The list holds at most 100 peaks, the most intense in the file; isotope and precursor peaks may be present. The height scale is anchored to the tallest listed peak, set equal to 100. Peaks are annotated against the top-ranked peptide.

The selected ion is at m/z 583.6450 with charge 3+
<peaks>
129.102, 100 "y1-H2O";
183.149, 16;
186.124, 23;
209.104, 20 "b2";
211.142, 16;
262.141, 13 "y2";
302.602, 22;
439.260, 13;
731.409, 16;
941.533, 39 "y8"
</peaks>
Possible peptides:
  HAVDAEGKPLIDLQDK (60%)

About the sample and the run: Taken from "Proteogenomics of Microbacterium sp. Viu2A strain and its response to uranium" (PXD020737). Sample from Microbacterium sp. Experimental condition: strain: Viu2A. Protein cleavage by trypsin. MS/MS acquired on Q Exactive HF.